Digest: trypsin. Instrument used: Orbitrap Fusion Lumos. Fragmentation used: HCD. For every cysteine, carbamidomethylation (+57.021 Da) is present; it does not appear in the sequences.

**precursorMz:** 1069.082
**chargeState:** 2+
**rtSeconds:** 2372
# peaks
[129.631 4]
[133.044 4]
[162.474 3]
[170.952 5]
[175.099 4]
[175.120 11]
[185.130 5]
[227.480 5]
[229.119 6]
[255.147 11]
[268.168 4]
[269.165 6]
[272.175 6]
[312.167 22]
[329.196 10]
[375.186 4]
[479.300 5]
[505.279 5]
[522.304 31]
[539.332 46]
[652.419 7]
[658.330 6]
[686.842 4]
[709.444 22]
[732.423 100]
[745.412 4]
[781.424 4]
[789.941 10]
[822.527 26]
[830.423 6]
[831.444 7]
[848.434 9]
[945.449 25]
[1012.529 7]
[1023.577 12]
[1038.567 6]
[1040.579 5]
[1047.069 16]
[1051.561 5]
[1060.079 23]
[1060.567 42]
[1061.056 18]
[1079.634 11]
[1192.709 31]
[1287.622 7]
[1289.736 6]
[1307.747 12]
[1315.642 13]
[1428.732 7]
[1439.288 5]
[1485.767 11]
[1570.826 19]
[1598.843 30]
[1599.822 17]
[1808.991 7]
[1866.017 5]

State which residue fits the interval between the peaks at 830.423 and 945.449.
For a gap of 115.026, the match is aspartate (D), with residue mass 115.027.

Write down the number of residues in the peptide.
Its length is 19 residues.

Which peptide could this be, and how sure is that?
LALCTDRDLQEIGIPLGPR, probability 0.99

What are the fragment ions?
133.044 [immonium C(cam)], 175.120 [y1], 185.130 [b2], 229.119 [internal-DL], 255.147 [y2-NH3], 268.168 [internal-GIP], 272.175 [y2], 312.167 [y3-NH3], 329.196 [y3], 522.304 [y5-NH3], 539.332 [y5], 652.419 [y6], 658.330 [b11^2], 709.444 [y7], 732.423 [y13^2], 781.424 [y14-NH3^2], 789.941 [y14^2], 822.527 [y8], 830.423 [b7], 831.444 [y15-H2O^2], 848.434 [b15^2], 945.449 [b8], 1012.529 [y18^2], 1060.079 [prec-H2O^2], 1060.567 [prec-NH3^2], 1079.634 [y10], 1192.709 [y11], 1289.736 [y12-H2O], 1307.747 [y12], 1315.642 [b11], 1428.732 [b12], 1485.767 [b13], 1598.843 [b14], 1808.991 [b16], 1866.017 [b17]

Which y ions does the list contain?
y1, y2, y3, y5, y6, y7, y8, y10, y11, y12, y13, y14 and y18.